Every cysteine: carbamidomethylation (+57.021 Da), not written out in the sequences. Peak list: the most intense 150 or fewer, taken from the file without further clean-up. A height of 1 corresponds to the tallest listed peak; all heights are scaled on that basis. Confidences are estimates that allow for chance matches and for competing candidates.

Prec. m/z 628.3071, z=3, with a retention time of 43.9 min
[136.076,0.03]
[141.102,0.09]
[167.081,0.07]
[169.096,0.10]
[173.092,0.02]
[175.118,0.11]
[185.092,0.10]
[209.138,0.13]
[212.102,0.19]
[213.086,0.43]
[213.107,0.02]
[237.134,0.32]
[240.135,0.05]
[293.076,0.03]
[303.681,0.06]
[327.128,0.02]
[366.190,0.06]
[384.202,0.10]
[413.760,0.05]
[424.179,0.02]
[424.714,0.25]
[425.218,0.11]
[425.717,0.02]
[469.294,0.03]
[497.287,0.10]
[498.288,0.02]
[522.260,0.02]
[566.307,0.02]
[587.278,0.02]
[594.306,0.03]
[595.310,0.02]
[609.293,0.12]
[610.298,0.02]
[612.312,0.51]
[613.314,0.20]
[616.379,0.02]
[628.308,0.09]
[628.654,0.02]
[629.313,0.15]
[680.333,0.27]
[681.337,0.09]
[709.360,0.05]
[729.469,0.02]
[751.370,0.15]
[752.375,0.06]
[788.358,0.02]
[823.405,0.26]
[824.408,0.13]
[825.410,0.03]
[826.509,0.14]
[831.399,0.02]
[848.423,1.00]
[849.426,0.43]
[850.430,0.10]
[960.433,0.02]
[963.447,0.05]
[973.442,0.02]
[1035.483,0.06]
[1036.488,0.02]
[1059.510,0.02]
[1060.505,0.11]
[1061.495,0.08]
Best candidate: HVFLDPNPDPAASFAER
Match confidence: confident, 99%
Modified residues: none
Molecular formula: C85H123N23O26
Calculated mass: 1881.9010 Da
Mass error: -0.8 ppm
Share of listed intensity explained: 88%
Cleavages seen: 13 of 16
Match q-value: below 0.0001
Measured neutral mass: 1881.899 Da
Peak annotations:
y8 848.423
b5 612.312
internal DP 213.086
y8 iso1 849.426
b2 237.134
y6 680.333
b7 823.405
y8 2+ 424.714
b5 iso1 613.314
internal PN 212.102
y7 751.370
a2 209.138
b7 iso1 824.408
y5 609.293
y1 175.118
y10 1060.505
y8 2+ iso1 425.218
internal PA 169.096
b4 497.287
y8 iso2 850.430
b3 384.202
internal DP-CO 185.092
internal PA-CO 141.102
y6 iso1 681.337
parent 3+ 628.308
b3-H2O 366.190
y7 iso1 752.375
b9 1035.483
b6 709.360
y9 963.447
internal PAA 240.135
b7 iso2 825.410
b5-H2O 594.306
y4 522.260
y5 iso1 610.298
internal DPNP 424.179
y8-NH3 831.399
internal PN iso1 213.107
b5-H2O iso1 595.310
b4 iso1 498.288
b9 iso1 1036.488
y8 2+ iso2 425.717
internal DPN 327.128
Another precursor seems to contribute: KWTDAADTAVPLAELKR, charge 3, m/z 629.01; its peaks: y5 616.379, b7 788.358, y7 826.509, b9 960.433, b10 1059.510

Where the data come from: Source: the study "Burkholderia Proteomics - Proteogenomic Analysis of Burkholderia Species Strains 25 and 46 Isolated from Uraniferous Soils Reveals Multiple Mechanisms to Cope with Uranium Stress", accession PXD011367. The sample analysed here came from Burkholderia sp. H5.7(2011). Cell pellets lysed in SDS buffer with freeze-thaw and bead beating; SDS-PAGE lanes cut into four sections, in-gel trypsin digestion; nanoLC C18 60 min gradient, Q Exactive HF data-dependent MS/MS; three technical replicates. Recorded for this sample: strain: SRS-46; genome: SAMN08567954; material: cells; treatment: untreated (no uranium); dose: 0 µM uranium; time: 1 day; medium: 4 M medium with 0.04% yeast extract. The digesting enzyme was trypsin.